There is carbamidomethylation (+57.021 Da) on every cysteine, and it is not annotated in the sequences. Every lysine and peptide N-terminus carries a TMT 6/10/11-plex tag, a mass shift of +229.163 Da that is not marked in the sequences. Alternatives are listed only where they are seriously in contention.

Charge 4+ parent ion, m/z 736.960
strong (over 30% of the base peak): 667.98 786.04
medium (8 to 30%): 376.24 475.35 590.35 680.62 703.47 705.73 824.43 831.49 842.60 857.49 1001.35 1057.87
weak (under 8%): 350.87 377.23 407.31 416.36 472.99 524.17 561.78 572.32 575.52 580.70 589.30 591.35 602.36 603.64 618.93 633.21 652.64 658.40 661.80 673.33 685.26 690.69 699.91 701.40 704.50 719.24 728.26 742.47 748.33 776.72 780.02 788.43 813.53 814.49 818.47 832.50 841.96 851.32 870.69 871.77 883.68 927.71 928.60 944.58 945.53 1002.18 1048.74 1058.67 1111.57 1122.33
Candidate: KLPPGPTPLPIIGNFLQIDVK, 99%
Modified residues: only the fixed ones
Calculated monoisotopic mass: 2943.8134 Da
Matched intensity: 29%
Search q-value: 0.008
Precursor neutral mass: 2943.811 Da
Order not shown by the fragments: K1-L2, P3-T7, P8-L9, P10-G13
Identified fragments:
| m/z | ion |
|---|---|
| 350.87 | b(2)²⁺ |
| 376.24 | y(1) |
| 377.23 | y(1) M+1 |
| 475.35 | y(2) |
| 572.32 | y(3)-H2O |
| 575.52 | b(7)²⁺ |
| 590.35 | y(3) |
| 591.35 | y(3) M+1 |
| 680.62 | b(9)²⁺ |
| 703.47 | y(4) |
| 704.50 | y(4) M+1 |
| 831.49 | y(5) |
| 832.50 | y(5) M+1 |
| 870.69 | b(13)²⁺ |
| 927.71 | b(14)²⁺ |
| 944.58 | y(6) |
| 945.53 | y(6) M+1 |
| 1001.35 | b(15)²⁺ |
| 1057.87 | b(16)²⁺ |

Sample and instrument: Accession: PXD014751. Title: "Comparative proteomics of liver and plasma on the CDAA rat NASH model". The sample was obtained from Rattus norvegicus. Sample conditions: strain: Han Wistar (RjHan:WI); time: 12 weeks on diet; diet: CDAA and CSAA animals mixed in one TMT plex. Digested with trypsin. Acquisition: CID on Orbitrap Fusion Lumos. Fragment masses are of low resolution, good to about 0.5 m/z.